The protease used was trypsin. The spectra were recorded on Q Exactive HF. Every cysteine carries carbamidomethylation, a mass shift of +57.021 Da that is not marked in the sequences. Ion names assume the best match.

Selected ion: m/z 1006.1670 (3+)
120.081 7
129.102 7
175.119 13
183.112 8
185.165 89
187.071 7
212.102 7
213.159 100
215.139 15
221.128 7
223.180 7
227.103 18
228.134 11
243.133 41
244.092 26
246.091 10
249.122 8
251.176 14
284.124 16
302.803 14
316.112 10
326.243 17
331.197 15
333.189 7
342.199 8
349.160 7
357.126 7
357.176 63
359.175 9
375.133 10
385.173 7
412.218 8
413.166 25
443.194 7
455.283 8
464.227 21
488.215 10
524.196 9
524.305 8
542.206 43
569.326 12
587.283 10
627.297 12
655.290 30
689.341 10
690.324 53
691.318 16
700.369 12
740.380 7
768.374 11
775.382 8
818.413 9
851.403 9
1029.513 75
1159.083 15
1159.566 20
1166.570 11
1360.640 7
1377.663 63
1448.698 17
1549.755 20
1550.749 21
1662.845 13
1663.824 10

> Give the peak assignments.
175.119 -> y1 +R | 333.189 -> y3 +GT | 464.227 -> y4 +M | 690.324 -> y6 +PE | 818.413 -> y7 +K | 1029.513 -> y9 +PN | 1166.570 -> y10 +H | 1377.663 -> y12 +PN | 689.341 -> y12++ | 1448.698 -> y13 +A | 1549.755 -> y14 +T | 775.382 -> y14++ | 1662.845 -> y15 +L | 1159.083 -> y21++ | 213.159 -> b2 +LV | 326.243 -> b3 +I | 455.283 -> b4 +E | 569.326 -> b5 +N | 700.369 -> b6 +M | 1360.640 -> y12-NH3 | 185.165 -> a2 | 187.071 -> internal-EG | 212.102 -> internal-PN | 215.139 -> internal-LT | 227.103 -> internal-PE | 243.133 -> internal-IE | 244.092 -> internal-EN | 246.091 -> internal-NM | 284.124 -> internal-PEG | 316.112 -> internal-EGE | 342.199 -> internal-VIE | 349.160 -> internal-PNH | 357.176 -> internal-IEN | 375.133 -> internal-ENM | 413.166 -> internal-PEGE | 488.215 -> internal-IENM | 542.206 -> internal-PEGEE | 655.290 -> internal-PEGEEI | 1550.749 -> y14 isotope

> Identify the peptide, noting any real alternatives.
LVIENMPEGEEILTAPNHPNKPEMGTR (99%)

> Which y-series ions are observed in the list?
y1, y3, y4, y6, y7, y9, y10, y12, y13, y14, y15 and y21.

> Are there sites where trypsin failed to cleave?
Zero.